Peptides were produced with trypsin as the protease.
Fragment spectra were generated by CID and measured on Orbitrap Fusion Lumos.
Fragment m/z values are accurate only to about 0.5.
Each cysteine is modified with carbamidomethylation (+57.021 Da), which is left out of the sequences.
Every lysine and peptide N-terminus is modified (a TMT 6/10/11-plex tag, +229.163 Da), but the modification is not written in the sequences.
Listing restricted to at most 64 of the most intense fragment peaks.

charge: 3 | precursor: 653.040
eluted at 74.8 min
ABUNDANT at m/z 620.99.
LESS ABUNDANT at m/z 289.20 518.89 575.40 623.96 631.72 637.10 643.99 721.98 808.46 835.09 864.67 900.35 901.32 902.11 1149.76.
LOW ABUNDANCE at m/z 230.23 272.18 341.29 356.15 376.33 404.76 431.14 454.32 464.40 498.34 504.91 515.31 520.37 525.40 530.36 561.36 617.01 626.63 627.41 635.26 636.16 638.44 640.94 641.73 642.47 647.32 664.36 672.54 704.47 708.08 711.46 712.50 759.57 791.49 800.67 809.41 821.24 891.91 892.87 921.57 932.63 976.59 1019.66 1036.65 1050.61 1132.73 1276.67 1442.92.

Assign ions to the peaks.
| m/z | ion |
|---|---|
| 289.20 | y2 |
| 515.31 | y4 |
| 711.46 | y6 |
| 808.46 | y7 |
| 404.76 | y7++ |
| 921.57 | y8 |
| 1050.61 | y9 |
| 1276.67 | y11 |
| 525.40 | b3 |
| 341.29 | b4++ |
| 454.32 | b6++ |
| 1036.65 | b7 |
| 518.89 | b7++ |
| 1149.76 | b8 |
| 575.40 | b8++ |
| 623.96 | b9++ |
| 672.54 | b10++ |
| 1442.92 | b11 |
| 721.98 | b11++ |
| 835.09 | b13++ |
| 272.18 | y2-NH3 |
| 498.34 | y4-NH3 |
| 708.08 | y12-H2O++ |
| 712.50 | y6 iso1 |
| 809.41 | y7 iso1 |

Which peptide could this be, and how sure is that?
{"PVVRPEEIPPVPENR": 0.99}

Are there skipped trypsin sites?
Count: 0.